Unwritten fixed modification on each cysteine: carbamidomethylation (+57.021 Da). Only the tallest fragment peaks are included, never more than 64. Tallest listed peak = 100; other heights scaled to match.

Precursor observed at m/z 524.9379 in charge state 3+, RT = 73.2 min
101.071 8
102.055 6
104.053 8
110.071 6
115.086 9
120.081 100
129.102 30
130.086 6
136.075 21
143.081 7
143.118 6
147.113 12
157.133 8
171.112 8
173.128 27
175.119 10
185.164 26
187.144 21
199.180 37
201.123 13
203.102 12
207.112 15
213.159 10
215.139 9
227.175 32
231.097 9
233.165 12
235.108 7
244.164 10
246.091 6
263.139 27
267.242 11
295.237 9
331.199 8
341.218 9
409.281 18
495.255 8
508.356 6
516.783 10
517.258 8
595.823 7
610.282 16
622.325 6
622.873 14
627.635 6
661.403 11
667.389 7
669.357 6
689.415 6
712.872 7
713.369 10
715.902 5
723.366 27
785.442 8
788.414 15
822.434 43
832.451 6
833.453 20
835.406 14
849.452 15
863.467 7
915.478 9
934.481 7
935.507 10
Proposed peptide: FSFFKDQVEISPK at M+1
How sure: 75%
Peaks accounted for:
101.071 8 imm Q
102.055 6 imm E
104.053 8 unassigned
110.071 6 unassigned
115.086 9 unassigned
120.081 100 imm F
129.102 30 y1-H2O
130.086 6 y1-NH3
136.075 21 unassigned
143.081 7 unassigned
143.118 6 unassigned
147.113 12 y1
157.133 8 unassigned
171.112 8 unassigned
173.128 27 unassigned
175.119 10 unassigned
185.164 26 unassigned
187.144 21 unassigned
199.180 37 unassigned
201.123 13 unassigned
203.102 12 unassigned
207.112 15 a2
213.159 10 unassigned
215.139 9 unassigned
227.175 32 unassigned
231.097 9 unassigned
233.165 12 unassigned
235.108 7 b2
244.164 10 y2
246.091 6 unassigned
263.139 27 unassigned
267.242 11 unassigned
295.237 9 unassigned
331.199 8 y3
341.218 9 unassigned
409.281 18 unassigned
495.255 8 unassigned
508.356 6 unassigned
516.783 10 unassigned
517.258 8 unassigned
595.823 7 y10 2+
610.282 16 unassigned
622.325 6 unassigned
622.873 14 unassigned
627.635 6 unassigned
661.403 11 unassigned
667.389 7 unassigned
669.357 6 y11 2+
689.415 6 unassigned
712.872 7 y12 2+
713.369 10 y12 2+ iso1
715.902 5 unassigned
723.366 27 unassigned
785.442 8 unassigned
788.414 15 unassigned
822.434 43 unassigned
832.451 6 unassigned
833.453 20 unassigned
835.406 14 unassigned
849.452 15 unassigned
863.467 7 unassigned
915.478 9 y8
934.481 7 unassigned
935.507 10 unassigned

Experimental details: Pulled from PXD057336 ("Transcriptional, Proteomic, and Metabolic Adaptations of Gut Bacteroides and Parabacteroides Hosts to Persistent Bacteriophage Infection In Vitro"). The proteins had been digested by trypsin. The peptide ions were fragmented by HCD; the mass spectrometer was Orbitrap Exploris 480.